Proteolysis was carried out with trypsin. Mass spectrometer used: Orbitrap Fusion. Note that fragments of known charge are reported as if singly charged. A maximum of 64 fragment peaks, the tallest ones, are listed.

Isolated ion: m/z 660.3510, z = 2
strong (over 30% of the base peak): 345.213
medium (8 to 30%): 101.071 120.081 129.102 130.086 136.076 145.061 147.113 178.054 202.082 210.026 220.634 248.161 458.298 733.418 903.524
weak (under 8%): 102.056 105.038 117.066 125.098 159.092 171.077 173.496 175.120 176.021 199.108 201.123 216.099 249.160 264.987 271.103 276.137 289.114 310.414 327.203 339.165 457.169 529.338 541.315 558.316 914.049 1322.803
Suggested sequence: SGGSQGIGFAIPTK
Posterior probability: 99%
Error: -0.5 ppm
Backbone bonds with an ion: 10 of 13
Precursor neutral mass: 1318.687 Da
Order not fixed by the main ion series: S1-G2, G6-I7, G8-F9
Identified fragments:
101.071: imm. Q
117.066: a2+
120.081: imm. F
129.102: y1-H2O+
130.086: y1-NH3+
145.061: b2+
147.113: y1+
199.108: internal-PT
202.082: b3+
216.099: internal-SQ
248.161: y2+
271.103: b4-H2O+
289.114: b4+
327.203: y3-H2O+
345.213: y3+
457.169: b6-NH3+
458.298: y4+
529.338: y5+
733.418: y7+
903.524: y9+